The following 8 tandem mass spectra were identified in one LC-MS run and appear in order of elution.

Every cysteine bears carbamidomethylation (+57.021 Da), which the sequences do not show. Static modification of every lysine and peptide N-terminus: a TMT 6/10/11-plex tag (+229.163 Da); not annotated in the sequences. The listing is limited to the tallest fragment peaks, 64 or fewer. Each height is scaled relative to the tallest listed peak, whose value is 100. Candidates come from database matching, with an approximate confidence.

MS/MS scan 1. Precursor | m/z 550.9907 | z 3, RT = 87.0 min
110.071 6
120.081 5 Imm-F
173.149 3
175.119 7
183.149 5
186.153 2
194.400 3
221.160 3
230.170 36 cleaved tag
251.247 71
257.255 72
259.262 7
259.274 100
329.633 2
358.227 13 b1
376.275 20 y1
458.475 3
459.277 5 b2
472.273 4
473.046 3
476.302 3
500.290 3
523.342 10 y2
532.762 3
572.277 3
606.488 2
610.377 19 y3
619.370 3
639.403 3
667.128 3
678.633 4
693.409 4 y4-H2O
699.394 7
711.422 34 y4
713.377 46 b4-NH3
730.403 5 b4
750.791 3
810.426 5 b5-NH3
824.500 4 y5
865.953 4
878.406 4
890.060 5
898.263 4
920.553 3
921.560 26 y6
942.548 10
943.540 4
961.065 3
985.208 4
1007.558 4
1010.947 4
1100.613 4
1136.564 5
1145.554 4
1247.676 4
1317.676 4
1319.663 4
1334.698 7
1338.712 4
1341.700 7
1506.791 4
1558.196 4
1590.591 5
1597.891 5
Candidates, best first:
1. QTRDPITSFK 0.99
Explained intensity: 35%
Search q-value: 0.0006
Observed mass: 1649.950 Da

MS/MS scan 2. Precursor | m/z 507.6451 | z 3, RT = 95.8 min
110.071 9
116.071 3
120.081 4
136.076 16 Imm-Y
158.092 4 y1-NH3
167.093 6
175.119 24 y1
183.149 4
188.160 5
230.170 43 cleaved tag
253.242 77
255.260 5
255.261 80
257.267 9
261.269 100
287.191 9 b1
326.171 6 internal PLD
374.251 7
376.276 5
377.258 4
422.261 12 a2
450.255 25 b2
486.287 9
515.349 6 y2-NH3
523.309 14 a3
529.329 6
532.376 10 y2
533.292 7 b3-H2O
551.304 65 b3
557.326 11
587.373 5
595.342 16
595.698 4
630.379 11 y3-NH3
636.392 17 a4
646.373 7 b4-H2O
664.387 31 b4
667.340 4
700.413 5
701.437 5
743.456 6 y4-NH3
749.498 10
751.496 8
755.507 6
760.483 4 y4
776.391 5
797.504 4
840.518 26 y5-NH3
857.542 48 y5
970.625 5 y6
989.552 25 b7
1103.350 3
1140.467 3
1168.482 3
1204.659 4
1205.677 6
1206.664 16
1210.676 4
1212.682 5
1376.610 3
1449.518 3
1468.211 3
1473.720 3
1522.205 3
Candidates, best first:
1. GYTIPLDKR 0.99
Explained intensity: 47%
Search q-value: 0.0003
Protein: SNW domain-containing protein 1 (MGAL_10B070235, A0A8B6E4Q0)
Observed mass: 1519.913 Da

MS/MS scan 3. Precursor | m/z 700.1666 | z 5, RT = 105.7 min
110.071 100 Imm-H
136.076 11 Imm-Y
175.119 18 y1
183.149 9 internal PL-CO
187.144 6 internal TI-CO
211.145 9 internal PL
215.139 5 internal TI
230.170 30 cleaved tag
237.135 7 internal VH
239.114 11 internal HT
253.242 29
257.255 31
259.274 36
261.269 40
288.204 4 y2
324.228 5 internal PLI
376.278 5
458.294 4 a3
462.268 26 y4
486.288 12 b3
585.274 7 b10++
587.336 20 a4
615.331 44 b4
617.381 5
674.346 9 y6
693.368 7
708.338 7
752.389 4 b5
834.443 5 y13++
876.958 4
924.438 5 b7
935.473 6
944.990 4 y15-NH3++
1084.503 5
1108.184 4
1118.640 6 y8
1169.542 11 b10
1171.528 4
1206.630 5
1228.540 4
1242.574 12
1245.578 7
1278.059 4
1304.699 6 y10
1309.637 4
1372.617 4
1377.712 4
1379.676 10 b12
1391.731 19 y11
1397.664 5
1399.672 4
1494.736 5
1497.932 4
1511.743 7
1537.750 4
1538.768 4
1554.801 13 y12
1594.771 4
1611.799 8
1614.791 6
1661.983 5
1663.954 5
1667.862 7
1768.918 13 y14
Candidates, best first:
1. AANEHGDSSAPLIVHTIYSGESKPDSSLR 0.99
Explained intensity: 60%
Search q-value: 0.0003
Observed mass: 3495.797 Da

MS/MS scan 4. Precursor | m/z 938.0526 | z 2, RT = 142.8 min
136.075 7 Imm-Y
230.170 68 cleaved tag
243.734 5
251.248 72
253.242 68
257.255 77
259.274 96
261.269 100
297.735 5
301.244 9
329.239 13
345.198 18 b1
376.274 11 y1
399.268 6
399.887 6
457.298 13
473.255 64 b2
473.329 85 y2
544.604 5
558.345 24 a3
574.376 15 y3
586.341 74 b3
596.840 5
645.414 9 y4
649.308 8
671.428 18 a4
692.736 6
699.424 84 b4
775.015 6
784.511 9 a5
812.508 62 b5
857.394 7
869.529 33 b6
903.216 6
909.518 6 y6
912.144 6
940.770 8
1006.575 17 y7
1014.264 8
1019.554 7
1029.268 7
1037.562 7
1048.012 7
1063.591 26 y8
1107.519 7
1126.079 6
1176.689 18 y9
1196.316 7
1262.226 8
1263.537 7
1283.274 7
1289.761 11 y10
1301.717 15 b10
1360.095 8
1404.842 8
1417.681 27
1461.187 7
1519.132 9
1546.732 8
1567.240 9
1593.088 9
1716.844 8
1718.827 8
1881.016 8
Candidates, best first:
1. DQLLLGPTYATPK 0.99
Explained intensity: 49%
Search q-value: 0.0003
Protein: acetyl-CoA C-acyltransferase (MGAL_10B049419, A0A8B6C1E9)
Observed mass: 1874.091 Da

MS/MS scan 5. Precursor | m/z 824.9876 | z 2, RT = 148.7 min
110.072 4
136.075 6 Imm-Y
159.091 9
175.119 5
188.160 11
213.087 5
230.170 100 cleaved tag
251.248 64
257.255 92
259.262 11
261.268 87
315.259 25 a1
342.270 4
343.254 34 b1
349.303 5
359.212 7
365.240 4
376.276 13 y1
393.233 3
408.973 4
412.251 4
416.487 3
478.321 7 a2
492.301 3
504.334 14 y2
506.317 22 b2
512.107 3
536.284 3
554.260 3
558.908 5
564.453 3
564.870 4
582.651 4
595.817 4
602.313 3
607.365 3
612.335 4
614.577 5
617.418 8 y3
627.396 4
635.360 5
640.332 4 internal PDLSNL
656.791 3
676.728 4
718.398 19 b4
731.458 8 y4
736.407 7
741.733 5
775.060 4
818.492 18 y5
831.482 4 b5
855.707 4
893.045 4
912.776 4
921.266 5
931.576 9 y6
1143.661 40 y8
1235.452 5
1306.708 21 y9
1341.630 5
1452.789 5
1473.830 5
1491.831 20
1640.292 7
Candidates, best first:
1. LYPDLSNLQK 0.99
Explained intensity: 43%
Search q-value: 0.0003
Protein: Copine C-terminal domain-containing protein (MGAL_10B024749, A0A8B6BPR3)
Observed mass: 1647.961 Da

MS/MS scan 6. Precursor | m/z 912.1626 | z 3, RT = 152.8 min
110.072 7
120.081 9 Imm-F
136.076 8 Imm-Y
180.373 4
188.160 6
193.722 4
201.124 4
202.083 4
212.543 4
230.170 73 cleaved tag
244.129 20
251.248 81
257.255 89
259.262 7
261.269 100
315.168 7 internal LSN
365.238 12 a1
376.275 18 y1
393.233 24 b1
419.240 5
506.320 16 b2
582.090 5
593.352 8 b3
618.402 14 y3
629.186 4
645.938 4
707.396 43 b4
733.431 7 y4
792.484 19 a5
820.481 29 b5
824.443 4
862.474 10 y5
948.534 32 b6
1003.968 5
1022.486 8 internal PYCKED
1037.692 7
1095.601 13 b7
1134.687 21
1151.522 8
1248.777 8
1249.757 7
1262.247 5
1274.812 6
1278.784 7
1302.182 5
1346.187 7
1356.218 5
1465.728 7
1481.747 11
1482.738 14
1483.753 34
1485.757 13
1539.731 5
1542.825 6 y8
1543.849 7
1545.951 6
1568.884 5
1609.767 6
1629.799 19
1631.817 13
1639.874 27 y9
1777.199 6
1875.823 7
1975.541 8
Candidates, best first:
1. YLSNIQFPYCKEDEIK 0.99
Explained intensity: 39%
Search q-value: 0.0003
Observed mass: 2733.466 Da

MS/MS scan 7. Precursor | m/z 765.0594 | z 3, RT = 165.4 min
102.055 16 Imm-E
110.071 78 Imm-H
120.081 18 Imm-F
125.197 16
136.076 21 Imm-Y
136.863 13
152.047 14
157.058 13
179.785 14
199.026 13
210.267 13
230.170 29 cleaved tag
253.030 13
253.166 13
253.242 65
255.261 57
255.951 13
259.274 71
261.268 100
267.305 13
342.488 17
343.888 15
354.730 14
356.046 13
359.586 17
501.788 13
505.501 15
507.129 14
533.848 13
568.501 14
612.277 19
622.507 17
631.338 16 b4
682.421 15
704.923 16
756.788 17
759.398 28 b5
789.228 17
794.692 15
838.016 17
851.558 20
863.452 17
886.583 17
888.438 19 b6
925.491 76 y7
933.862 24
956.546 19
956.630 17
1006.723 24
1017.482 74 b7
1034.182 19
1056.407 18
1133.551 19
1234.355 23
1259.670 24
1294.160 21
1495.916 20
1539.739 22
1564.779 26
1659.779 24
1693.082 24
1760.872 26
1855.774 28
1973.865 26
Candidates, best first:
1. GTWGQEEHTIPYFPFVR 0.90
Explained intensity: 24%
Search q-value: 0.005
Observed mass: 2292.156 Da

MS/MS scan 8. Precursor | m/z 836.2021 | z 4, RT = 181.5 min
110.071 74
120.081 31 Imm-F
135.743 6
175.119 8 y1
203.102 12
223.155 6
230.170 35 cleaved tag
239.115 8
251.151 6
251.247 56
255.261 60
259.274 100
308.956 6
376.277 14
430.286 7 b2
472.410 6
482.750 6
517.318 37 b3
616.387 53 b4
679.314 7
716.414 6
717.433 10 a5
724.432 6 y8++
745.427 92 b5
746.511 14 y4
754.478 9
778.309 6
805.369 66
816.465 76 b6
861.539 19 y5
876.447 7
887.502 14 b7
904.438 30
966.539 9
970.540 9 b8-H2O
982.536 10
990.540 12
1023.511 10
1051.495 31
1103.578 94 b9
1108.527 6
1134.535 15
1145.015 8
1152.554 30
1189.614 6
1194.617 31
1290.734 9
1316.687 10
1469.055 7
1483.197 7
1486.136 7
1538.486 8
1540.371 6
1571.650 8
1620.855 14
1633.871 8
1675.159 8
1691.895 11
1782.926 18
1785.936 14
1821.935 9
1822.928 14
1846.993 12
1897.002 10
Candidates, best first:
1. SISVEAATDIFMGLDDNKDDKITR 0.90
Explained intensity: 38%
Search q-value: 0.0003
Protein: Sulfhydryl light chain (MGAL_10B003648, A0A8B6FBT9)
Observed mass: 3340.779 Da

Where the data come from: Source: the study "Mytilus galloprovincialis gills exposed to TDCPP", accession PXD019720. The sample originates from Mytilus galloprovincialis. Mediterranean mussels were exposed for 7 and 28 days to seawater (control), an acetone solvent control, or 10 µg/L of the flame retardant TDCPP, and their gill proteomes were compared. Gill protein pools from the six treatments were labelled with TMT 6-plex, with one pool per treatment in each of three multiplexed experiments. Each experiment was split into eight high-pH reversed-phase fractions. Experimental condition: run type: fraction series; material: gills; mixed conditions: control, solvent control (acetone) and TDCPP 10 µg/L at 7 and 28 days; extract: high pH reversed-phase peptide fraction; fraction: fraction 6. The protease used was trypsin. Measured on LTQ Orbitrap Elite.